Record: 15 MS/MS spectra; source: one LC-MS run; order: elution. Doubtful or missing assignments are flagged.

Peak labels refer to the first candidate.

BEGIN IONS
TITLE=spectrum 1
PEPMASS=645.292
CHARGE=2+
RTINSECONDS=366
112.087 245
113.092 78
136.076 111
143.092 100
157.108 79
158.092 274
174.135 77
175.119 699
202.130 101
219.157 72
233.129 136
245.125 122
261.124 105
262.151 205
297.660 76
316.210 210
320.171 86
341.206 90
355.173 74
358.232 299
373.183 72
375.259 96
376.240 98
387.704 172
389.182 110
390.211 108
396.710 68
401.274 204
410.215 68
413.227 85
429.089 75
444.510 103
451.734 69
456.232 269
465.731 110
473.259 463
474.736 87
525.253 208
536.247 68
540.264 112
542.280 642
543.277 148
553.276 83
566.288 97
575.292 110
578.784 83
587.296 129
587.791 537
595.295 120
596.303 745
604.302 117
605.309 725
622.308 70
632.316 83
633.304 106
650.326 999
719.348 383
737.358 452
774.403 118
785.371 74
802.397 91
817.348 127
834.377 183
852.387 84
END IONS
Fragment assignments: 175.119 y1 +R, 262.151 y2 +S, 390.211 y3 +Q, 553.276 y4 +Y, 650.326 y5 +P, 202.130 b1 +[iTRAQ4plex]-G, 358.232 b2 +R, 473.259 b3 +D, 157.108 y1-H2O, 158.092 y1-NH3, 245.125 y2-NH3, 373.183 y3-NH3, 536.247 y4-NH3, 632.316 y5-H2O, 633.304 y5-NH3, 719.348 y6-H3PO4, 834.377 y7-H3PO4, 341.206 b2-NH3, 456.232 b3-NH3, 542.280 b4-H3PO4, 320.171 b5-H3PO4²⁺, 802.397 b6-H3PO4, 465.731 b7-H3PO4²⁺, 174.135 a1, 596.303 precursor-H3PO4²⁺, 233.129 internal-PY-CO, 261.124 internal-PY, 389.182 internal-PYQ, 112.087 immonium R-NH3, 136.076 immonium Y
Candidates, best first:
- [iTRAQ4plex]-GRDS[Phospho]PYQSR (confidence 0.99)
Calculated monoisotopic mass: 1288.5683 Da

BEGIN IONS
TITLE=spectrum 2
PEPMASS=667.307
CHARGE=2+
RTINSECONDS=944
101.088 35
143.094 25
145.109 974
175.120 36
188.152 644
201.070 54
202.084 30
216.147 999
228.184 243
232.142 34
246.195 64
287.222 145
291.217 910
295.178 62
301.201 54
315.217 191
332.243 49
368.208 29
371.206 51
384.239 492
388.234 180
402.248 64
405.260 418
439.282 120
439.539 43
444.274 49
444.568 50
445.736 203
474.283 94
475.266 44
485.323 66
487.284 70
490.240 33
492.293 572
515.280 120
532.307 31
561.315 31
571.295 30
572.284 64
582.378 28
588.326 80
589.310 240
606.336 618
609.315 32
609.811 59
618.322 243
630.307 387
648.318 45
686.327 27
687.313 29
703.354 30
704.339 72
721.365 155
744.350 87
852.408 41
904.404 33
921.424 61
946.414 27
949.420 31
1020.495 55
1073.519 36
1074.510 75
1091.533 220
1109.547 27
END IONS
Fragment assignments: 291.217 y1 +K[iTRAQ4plex], 405.260 y2 +N, 492.293 y3 +S, 606.336 y4 +N, 721.365 y5 +D, 852.408 y6 +M, 216.147 b1 +[iTRAQ4plex]-A, 315.217 b2 +V, 388.234 y2-NH3, 474.283 y3-H2O, 475.266 y3-NH3, 588.326 y4-H2O, 589.310 y4-NH3, 703.354 y5-H2O, 704.339 y5-NH3, 921.424 y7-H3PO4, 1020.495 y8-H3PO4, 384.239 b3-H3PO4, 515.280 b4-H3PO4, 630.307 b5-H3PO4, 744.350 b6-H3PO4, 188.152 a1, 287.222 a2, 618.322 precursor-H3PO4²⁺, 202.084 internal-NS, 145.109 tag ion
Candidates, best first:
- [iTRAQ4plex]-AVS[Phospho]MDNSNK[iTRAQ4plex] (confidence 0.99)
Calculated monoisotopic mass: 1332.5989 Da

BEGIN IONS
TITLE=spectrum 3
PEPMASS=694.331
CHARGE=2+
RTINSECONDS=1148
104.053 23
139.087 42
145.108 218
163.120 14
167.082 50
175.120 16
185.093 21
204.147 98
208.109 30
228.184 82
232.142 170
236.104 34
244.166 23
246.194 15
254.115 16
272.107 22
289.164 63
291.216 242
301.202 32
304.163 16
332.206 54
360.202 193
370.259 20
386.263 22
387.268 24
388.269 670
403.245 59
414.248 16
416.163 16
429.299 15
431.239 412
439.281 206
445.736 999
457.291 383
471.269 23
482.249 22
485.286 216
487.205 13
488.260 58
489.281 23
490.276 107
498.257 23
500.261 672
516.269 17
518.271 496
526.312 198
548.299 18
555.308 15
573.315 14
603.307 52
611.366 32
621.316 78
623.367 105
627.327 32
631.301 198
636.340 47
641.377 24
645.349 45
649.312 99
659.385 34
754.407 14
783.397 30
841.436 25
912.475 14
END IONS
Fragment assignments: 291.216 y1 +K[iTRAQ4plex], 388.269 y2 +P, 232.142 b1 +[iTRAQ4plex]-S, 289.164 b2 +G, 360.202 b3 +A, 431.239 b4 +A, 518.271 b5 +S, 649.312 b6 +M, 370.259 y2-H2O, 457.291 y3-H3PO4, 641.377 y5-H3PO4, 500.261 b5-H2O, 631.301 b6-H2O, 204.147 a1, 332.206 a3, 403.245 a4, 490.276 a5, 621.316 a6, 645.349 precursor-H3PO4²⁺, 167.082 internal-PS-H2O, 185.093 internal-PS, 104.053 immonium M, 145.108 tag ion
Candidates, best first:
- [iTRAQ4plex]-SGAASMPSS[Phospho]PK[iTRAQ4plex] (confidence 0.90)
- [iTRAQ4plex]-SGAASMPS[Phospho]SPK[iTRAQ4plex] (confidence 0.05)
Calculated monoisotopic mass: 1386.6458 Da

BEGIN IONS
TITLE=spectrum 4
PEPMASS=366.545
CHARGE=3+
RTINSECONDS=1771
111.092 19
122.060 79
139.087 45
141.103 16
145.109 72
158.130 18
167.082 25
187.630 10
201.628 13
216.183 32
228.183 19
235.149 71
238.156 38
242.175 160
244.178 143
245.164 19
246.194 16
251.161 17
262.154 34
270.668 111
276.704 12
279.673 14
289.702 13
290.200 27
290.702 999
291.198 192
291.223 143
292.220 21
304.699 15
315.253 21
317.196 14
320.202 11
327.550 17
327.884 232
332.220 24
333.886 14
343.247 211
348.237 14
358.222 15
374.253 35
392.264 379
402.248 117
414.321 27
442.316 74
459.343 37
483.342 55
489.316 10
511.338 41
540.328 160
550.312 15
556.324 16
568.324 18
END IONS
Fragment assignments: 392.264 y2 +TK[iTRAQ4plex], 489.316 y3 +P, 245.164 y3²⁺, 244.178 b1 +[iTRAQ4plex]-V, 343.247 b2 +V, 442.316 b3 +V, 374.253 y2-H2O, 187.630 y2-H2O²⁺, 279.673 y4-H3PO4²⁺, 511.338 b4-H3PO4, 216.183 a1, 315.253 a2, 414.321 a3, 333.886 precursor-H3PO4³⁺, 145.109 tag ion
Candidates, best first:
- [iTRAQ4plex]-VVVS[Phospho]PTK[iTRAQ4plex] (confidence 0.98)
Calculated monoisotopic mass: 1096.6137 Da

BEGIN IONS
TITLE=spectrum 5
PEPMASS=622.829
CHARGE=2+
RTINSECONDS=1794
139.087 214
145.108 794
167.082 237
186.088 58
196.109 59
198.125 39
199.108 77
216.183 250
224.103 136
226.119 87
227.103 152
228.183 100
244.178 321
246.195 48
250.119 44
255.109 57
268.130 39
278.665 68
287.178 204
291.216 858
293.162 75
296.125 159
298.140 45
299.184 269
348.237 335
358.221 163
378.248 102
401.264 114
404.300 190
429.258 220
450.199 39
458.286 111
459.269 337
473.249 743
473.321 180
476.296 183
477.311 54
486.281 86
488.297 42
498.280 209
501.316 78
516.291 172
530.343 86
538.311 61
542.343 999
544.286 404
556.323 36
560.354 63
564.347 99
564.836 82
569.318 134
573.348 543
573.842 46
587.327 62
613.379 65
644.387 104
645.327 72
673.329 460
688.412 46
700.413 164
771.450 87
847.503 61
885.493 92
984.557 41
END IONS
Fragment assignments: 291.216 y1 +K[iTRAQ4plex], 404.300 y2 +L, 244.178 b1 +[iTRAQ4plex]-V, 358.221 b2 +N, 429.258 b3 +A, 516.291 b4 +S, 587.327 b5 +A, 473.321 y3-H3PO4, 560.354 y4-H3PO4, 498.280 b4-H2O, 569.318 b5-H2O, 216.183 a1, 401.264 a3, 488.297 a4, 573.842 precursor-H3PO4²⁺, 145.108 tag ion
Candidates, best first:
- [iTRAQ4plex]-VNASASS[Phospho]LK[iTRAQ4plex] (confidence 0.90)
- [iTRAQ4plex]-VNASAS[Phospho]SLK[iTRAQ4plex] (confidence 0.10)
Calculated monoisotopic mass: 1243.6417 Da

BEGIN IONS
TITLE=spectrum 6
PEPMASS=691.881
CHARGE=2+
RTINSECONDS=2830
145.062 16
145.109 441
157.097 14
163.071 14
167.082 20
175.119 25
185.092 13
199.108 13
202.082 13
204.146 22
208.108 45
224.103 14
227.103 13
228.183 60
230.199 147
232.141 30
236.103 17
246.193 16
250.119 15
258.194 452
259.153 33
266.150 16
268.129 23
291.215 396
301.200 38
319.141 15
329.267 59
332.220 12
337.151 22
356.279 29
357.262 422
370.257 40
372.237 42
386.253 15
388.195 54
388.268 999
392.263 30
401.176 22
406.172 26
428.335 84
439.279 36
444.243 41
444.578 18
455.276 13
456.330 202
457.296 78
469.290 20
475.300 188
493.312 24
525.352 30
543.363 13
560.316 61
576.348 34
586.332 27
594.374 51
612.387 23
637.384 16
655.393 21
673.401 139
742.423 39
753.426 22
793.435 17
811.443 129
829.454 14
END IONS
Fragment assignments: 291.215 y1 +K[iTRAQ4plex], 388.268 y2 +P, 475.300 y3 +S, 576.348 y4 +T, 673.401 y5 +P, 258.194 b1 +[iTRAQ4plex]-L, 357.262 b2 +V, 456.330 b3 +V, 543.363 b4 +S, 370.257 y2-H2O, 655.393 y5-H2O, 742.423 y6-H3PO4, 829.454 y7-H3PO4, 525.352 b4-H2O, 612.387 b5-H3PO4, 230.199 a1, 329.267 a2, 428.335 a3, 157.097 internal-SP-CO, 167.082 internal-SP-H2O, 185.092 internal-SP, 199.108 internal-PT, 145.109 tag ion
Candidates, best first:
- [iTRAQ4plex]-LVVSS[Phospho]PTSPK[iTRAQ4plex] (confidence 0.98)
Calculated monoisotopic mass: 1381.7462 Da

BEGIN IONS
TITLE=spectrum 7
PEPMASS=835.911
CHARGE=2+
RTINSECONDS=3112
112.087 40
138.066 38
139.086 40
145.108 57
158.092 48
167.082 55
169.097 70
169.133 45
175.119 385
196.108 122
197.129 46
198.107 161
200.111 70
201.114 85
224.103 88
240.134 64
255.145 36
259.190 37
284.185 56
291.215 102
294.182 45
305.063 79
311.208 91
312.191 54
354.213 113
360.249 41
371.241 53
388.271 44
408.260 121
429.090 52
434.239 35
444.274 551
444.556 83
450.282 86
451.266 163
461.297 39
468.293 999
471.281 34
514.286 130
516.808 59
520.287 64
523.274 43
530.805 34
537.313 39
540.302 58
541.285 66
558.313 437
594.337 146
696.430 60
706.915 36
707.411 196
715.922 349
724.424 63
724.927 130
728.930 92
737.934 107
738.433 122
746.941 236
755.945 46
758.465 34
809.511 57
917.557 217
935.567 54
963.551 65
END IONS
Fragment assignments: 175.119 y1 +R, 371.241 y3 +PV, 468.293 y4 +P, 158.092 y1-NH3, 354.213 y3-NH3, 450.282 y4-H2O, 451.266 y4-NH3, 537.313 y5-H3PO4, 594.337 y6-H3PO4, 707.411 y7-H3PO4, 917.557 y9-H3PO4, 471.281 b3-H2O, 558.313 b4-H3PO4, 360.249 a2, 461.297 a3, 169.133 internal-PV-CO, 197.129 internal-PV, 294.182 internal-PPV, 112.087 immonium R-NH3, 145.108 tag ion
Candidates, best first:
- [iTRAQ4plex]-RSTS[Phospho]PIIGS[Phospho]PPVR (confidence 0.80)
- [iTRAQ4plex]-RS[Phospho]TSPIIGS[Phospho]PPVR (confidence 0.10)
- [iTRAQ4plex]-RST[Phospho]SPIIGS[Phospho]PPVR (confidence 0.05)

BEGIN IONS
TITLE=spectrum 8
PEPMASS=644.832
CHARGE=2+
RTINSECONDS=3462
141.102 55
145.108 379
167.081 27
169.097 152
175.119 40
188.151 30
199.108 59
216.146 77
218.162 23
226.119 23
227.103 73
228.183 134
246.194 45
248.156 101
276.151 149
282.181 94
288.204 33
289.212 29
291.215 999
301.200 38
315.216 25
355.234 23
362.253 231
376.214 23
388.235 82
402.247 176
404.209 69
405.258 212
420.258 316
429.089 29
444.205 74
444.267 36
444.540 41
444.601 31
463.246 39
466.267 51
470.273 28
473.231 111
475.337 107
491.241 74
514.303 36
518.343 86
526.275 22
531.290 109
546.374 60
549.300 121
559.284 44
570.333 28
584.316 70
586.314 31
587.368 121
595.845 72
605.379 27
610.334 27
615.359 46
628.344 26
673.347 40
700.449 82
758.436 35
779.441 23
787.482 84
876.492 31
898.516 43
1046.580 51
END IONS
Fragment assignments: 291.215 y1 +K[iTRAQ4plex], 405.258 y2 +N, 518.343 y3 +L, 276.151 b1 +[iTRAQ4plex]-M, 404.209 b2 +Q, 491.241 b3 +S, 388.235 y2-NH3, 587.368 y4-H3PO4, 700.449 y5-H3PO4, 787.482 y6-H3PO4, 473.231 b3-H2O, 586.314 b4-H2O, 673.347 b5-H3PO4, 248.156 a1, 376.214 a2, 463.246 a3, 595.845 precursor-H3PO4²⁺, 145.108 tag ion
Candidates, best first:
- [iTRAQ4plex]-MQSLS[Phospho]LNK[iTRAQ4plex] (confidence 0.95)
Calculated monoisotopic mass: 1287.6502 Da

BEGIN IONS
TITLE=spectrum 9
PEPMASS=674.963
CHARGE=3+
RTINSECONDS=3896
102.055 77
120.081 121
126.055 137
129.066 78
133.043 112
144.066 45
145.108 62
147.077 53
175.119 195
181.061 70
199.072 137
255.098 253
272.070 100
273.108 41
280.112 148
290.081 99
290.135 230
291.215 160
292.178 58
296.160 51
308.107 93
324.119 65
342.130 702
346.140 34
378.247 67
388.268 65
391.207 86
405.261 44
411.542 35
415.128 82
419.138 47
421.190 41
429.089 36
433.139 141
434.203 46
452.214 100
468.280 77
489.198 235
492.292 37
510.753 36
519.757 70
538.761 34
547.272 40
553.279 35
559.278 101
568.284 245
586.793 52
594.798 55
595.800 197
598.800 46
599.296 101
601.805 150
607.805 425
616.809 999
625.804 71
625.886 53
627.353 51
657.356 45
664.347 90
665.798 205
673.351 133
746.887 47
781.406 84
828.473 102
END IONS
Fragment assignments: 175.119 y1 +R, 468.280 y3 +HR, 781.406 y6 +PSE, 391.207 y6²⁺, 665.798 y11²⁺, 144.066 b1 +[Acetyl]-T, 273.108 b2 +E, 433.139 b3 +C[Carbamidomethyl], 519.757 y9-H3PO4²⁺, 568.284 y10-H3PO4²⁺, 616.809 y11-H3PO4²⁺, 673.351 y12-H3PO4²⁺, 746.887 y13-H3PO4²⁺, 255.098 b2-H2O, 415.128 b3-H2O, 296.160 internal-PPT, 421.190 internal-C[Carbamidomethyl]FL, 102.055 immonium E, 120.081 immonium F, 133.043 immonium C(cam)
Candidates, best first:
- [Acetyl]-TEC[Carbamidomethyl]FLPPTSS[Phospho]PSEHRR (confidence 0.60)
- [Acetyl]-TEC[Carbamidomethyl]FLPPT[Phospho]SSPSEHRR (confidence 0.20)
- [Acetyl]-TEC[Carbamidomethyl]FLPPTS[Phospho]SPSEHRR (confidence 0.20)

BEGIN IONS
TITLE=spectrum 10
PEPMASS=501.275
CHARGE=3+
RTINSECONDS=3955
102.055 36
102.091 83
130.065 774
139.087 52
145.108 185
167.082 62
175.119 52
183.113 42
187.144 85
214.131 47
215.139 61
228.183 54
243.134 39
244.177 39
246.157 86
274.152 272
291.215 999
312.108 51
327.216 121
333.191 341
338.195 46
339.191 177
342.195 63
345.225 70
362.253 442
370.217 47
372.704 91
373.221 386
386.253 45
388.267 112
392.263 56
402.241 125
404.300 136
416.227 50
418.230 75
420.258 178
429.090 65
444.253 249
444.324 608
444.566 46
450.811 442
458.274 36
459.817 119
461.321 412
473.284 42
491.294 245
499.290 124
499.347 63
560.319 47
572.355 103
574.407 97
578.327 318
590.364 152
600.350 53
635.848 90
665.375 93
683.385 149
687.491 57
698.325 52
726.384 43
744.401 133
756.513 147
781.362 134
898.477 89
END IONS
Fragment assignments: 291.215 y1 +K[iTRAQ4plex], 362.253 y2 +A, 461.321 y3 +V, 590.364 y4 +E, 246.157 b1 +[iTRAQ4plex]-T, 333.191 b2 +S, 698.325 b5 +S[Phospho]VV, 345.225 y2-NH3, 572.355 y4-H2O, 600.350 b5-H3PO4, 781.362 b6-H2O, 102.055 immonium E, 145.108 tag ion
Candidates, best first:
- [iTRAQ4plex]-TSS[Phospho]VVTLEVAK[iTRAQ4plex] (confidence 0.95)
Calculated monoisotopic mass: 1500.8044 Da

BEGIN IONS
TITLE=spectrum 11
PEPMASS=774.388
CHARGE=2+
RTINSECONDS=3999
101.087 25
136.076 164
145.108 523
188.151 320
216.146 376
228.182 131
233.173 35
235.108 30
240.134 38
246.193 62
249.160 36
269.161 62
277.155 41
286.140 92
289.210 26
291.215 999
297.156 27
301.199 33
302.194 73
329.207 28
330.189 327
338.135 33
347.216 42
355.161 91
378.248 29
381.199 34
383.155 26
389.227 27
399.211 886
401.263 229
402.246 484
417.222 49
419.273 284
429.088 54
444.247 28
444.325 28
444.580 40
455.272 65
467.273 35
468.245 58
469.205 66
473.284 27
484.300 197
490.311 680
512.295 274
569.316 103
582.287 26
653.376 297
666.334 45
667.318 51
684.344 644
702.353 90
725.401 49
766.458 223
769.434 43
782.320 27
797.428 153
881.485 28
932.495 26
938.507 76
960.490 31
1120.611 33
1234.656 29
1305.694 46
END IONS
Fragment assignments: 291.215 y1 +K[iTRAQ4plex], 419.273 y2 +Q, 490.311 y3 +A, 653.376 y4 +Y, 766.458 y5 +L, 881.485 y6 +D, 938.507 y7 +G, 216.146 b1 +[iTRAQ4plex]-A, 330.189 b2 +N, 782.320 b6, 401.263 y2-H2O, 402.246 y2-NH3, 473.284 y3-NH3, 1120.611 y9-H3PO4, 1234.656 y10-H3PO4, 399.211 b3-H3PO4, 512.295 b4-H3PO4, 569.316 b5-H3PO4, 684.344 b6-H3PO4, 797.428 b7-H3PO4, 960.490 b8-H3PO4, 188.151 a1, 302.194 a2, 725.401 precursor-H3PO4²⁺, 235.108 internal-YA, 249.160 internal-LY-CO, 277.155 internal-LY, 286.140 internal-LGD, 136.076 immonium Y, 145.108 tag ion
Candidates, best first:
- [iTRAQ4plex]-ANS[Phospho]LGDLYAQK[iTRAQ4plex] (confidence 0.99)
Calculated monoisotopic mass: 1546.7636 Da

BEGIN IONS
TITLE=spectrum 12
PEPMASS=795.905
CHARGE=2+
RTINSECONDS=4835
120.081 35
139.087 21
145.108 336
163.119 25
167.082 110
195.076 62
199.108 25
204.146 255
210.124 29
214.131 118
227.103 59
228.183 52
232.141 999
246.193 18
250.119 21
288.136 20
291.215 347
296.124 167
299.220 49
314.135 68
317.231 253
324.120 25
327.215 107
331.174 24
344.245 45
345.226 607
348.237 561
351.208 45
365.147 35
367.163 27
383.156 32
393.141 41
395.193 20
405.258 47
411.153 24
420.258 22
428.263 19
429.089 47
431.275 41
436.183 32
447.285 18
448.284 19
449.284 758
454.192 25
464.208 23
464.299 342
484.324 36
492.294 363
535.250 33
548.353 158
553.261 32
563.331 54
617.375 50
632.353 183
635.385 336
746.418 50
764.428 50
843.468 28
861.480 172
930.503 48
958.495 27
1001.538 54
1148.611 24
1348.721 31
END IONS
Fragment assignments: 291.215 y1 +K[iTRAQ4plex], 348.237 y2 +G, 449.284 y3 +T, 548.353 y4 +V, 635.385 y5 +S, 764.428 y6 +E, 861.480 y7 +P, 232.141 b1 +[iTRAQ4plex]-S, 345.226 b2 +I, 492.294 b3 +F, 563.331 b4 +A, 431.275 y3-H2O, 617.375 y5-H2O, 746.418 y6-H2O, 843.468 y7-H2O, 930.503 y8-H3PO4, 1001.538 y9-H3PO4, 1148.611 y10-H3PO4, 327.215 b2-H2O, 632.353 b5-H3PO4, 204.146 a1, 317.231 a2, 464.299 a3, 199.108 internal-PE-CO, 227.103 internal-PE, 296.124 internal-PES-H2O, 314.135 internal-PES, 120.081 immonium F, 145.108 tag ion
Candidates, best first:
- [iTRAQ4plex]-SIFAS[Phospho]PESVTGK[iTRAQ4plex] (confidence 0.99)
Calculated monoisotopic mass: 1589.7946 Da

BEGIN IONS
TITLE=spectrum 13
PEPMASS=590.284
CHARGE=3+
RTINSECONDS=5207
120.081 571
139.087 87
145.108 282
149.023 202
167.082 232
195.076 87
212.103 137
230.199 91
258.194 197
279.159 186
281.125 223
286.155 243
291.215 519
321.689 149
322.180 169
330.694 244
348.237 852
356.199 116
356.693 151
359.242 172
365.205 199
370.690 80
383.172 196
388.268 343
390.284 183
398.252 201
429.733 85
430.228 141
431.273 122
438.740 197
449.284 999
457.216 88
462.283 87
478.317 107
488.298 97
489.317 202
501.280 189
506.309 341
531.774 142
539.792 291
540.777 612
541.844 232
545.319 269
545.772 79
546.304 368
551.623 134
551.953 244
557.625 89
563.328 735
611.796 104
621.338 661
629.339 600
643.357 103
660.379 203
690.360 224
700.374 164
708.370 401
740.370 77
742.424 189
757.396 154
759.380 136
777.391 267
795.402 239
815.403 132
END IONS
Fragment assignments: 291.215 y1 +K[iTRAQ4plex], 348.237 y2 +G, 449.284 y3 +T, 563.328 y4 +N, 660.379 y5 +P, 330.694 y5²⁺, 258.194 b1 +[iTRAQ4plex]-L, 359.242 b2 +T, 506.309 b3 +F, 621.338 b4 +D, 708.370 b5 +S, 795.402 b6 +S, 431.273 y3-H2O, 545.319 y4-H2O, 546.304 y4-NH3, 643.357 y5-NH3, 321.689 y5-H2O²⁺, 322.180 y5-NH3²⁺, 365.205 y6-H3PO4²⁺, 438.740 y7-H3PO4²⁺, 488.298 b3-H2O, 690.360 b5-H2O, 777.391 b6-H2O, 230.199 a1, 478.317 a3, 557.625 precursor-H3PO4³⁺, 212.103 internal-PN, 120.081 immonium F, 145.108 tag ion
Candidates, best first:
- [iTRAQ4plex]-LTFDSSFS[Phospho]PNTGK[iTRAQ4plex] (confidence 0.99)
Calculated monoisotopic mass: 1767.8324 Da

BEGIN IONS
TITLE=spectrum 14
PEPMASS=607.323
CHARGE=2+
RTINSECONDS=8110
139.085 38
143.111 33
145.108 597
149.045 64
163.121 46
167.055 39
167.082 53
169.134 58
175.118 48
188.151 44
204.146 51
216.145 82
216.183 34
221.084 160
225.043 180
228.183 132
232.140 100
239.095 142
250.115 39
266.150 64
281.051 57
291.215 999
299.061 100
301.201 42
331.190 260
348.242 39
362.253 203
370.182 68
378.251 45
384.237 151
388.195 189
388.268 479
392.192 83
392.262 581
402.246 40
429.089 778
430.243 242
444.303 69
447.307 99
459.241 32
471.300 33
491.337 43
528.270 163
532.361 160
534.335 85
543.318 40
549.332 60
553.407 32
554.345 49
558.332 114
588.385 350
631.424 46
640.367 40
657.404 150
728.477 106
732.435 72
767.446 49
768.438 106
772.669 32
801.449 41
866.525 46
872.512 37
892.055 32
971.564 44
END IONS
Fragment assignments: 291.215 y1 +K[iTRAQ4plex], 362.253 y2 +A, 532.361 y4 +GL, 631.424 y5 +V, 728.477 y6 +P, 232.140 b1 +[iTRAQ4plex]-S, 388.195 b3-H3PO4, 204.146 a1, 558.332 precursor-H3PO4²⁺, 145.108 tag ion
Candidates, best first:
- [iTRAQ4plex]-SSS[Phospho]PVGLAK[iTRAQ4plex] (confidence 0.75)
- [iTRAQ4plex]-SS[Phospho]SPVGLAK[iTRAQ4plex] (confidence 0.20)

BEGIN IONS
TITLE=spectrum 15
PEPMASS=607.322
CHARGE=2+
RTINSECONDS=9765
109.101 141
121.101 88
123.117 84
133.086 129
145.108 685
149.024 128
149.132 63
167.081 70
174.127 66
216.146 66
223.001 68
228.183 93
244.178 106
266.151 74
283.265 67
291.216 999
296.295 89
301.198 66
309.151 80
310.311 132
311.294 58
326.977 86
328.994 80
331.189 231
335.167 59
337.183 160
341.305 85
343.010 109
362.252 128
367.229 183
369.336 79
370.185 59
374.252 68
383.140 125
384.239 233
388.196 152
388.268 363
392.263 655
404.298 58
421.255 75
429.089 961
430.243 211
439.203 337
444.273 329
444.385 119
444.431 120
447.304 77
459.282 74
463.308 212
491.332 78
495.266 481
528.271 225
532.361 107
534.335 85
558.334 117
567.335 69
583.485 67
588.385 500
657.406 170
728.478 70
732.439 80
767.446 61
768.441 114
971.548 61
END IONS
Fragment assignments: 291.216 y1 +K[iTRAQ4plex], 447.304 y3 +GV, 534.335 y4 +S, 732.439 y6 +PT, 244.178 b1 +[iTRAQ4plex]-V, 384.239 b3-H3PO4, 558.334 precursor-H3PO4²⁺, 145.108 tag ion
Candidates, best first:
- [iTRAQ4plex]-VAS[Phospho]PTSGVK[iTRAQ4plex] (confidence 0.95)
Calculated monoisotopic mass: 1212.6359 Da

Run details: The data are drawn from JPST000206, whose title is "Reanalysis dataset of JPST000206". Sample: Homo sapiens. Sample conditions: strain: HCT116; material: cells; extract: IMAC phosphopeptide enrichment; itraq mix: metastatic clone (116, 117) and non-metastatic parent clone (114, 115). The protease used was trypsin. Instrument for these spectra: LTQ Orbitrap Velos.